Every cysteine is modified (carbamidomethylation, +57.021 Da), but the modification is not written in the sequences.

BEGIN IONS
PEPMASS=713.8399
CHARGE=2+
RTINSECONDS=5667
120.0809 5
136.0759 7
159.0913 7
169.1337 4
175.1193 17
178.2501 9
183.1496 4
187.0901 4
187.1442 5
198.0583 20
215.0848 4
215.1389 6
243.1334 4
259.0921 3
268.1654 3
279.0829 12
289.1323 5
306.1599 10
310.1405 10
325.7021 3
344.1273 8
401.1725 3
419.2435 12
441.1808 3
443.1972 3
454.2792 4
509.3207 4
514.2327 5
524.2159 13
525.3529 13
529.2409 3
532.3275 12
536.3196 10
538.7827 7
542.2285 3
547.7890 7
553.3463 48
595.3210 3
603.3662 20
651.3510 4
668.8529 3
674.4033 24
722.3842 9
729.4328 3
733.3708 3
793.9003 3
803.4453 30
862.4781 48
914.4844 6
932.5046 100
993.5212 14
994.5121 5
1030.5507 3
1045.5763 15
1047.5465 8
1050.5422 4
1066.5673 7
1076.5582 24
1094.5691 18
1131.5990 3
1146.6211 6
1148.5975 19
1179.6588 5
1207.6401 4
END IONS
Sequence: M(ox)MTDPIADFLTR
Match confidence: possible, 50%
Other candidates: MM(ox)TDPIADFLTR (possible, 50%)
The doubt is over which residue is modified.
Observed mass: 1425.665 Da
Fragment ions for the first candidate:
120.0809  F immonium
175.1193  y1
215.0848  b2-CH4SO
279.0829  b2
536.3196  y4
651.3510  y5
722.3842  y6
1047.5465  y9
1148.5975  y10
Probable co-eluting peptide: RPVTVPPDMTIEEAALLMR [z=3] - y2 306.1599, y3 419.2435, b4 454.2792, y4 532.3275, b5 553.3463, y5 603.3662, y6 674.4033, y7 803.4453, b8 862.4781, b9 993.5212, y9 1045.5763, b10 1094.5691, y10 1146.6211

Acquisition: Biological source: Moorella thermoacetica ATCC 39073. The sample: strain: ATCC 39073. The proteins underwent trypsin digestion. Note that the data were acquired on Orbitrap Fusion Lumos with HCD fragmentation.